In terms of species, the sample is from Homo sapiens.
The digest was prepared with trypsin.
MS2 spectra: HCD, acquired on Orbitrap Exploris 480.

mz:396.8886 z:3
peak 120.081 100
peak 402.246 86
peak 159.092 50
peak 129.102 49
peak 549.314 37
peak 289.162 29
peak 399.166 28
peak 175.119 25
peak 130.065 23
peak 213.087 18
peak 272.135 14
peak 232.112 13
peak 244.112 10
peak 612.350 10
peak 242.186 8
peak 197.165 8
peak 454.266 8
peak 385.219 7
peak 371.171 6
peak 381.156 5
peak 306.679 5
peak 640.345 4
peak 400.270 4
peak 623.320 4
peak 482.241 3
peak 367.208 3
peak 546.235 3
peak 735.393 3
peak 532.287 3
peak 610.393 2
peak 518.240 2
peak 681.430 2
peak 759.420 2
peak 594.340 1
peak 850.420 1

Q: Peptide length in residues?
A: 9 residues long.

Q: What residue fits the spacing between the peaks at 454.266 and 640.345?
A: The separation is 186.079, consistent with tryptophan (W) at residue mass 186.079.

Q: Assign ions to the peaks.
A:
175.119  y1 +R
289.162  y2 +N
402.246  y3 +L
549.314  y4 +F
735.393  y5 +W
850.420  y6 +D
242.186  b2 +KI
454.266  b4 +PD
640.345  b5 +W
272.135  y2-NH3
385.219  y3-NH3
532.287  y4-NH3
623.320  b5-NH3
612.350  a5
213.087  int PD
399.166  int PDW
546.235  int PDWF
120.081  imm F
159.092  imm W

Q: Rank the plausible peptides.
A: KIPDWFLNR - 99%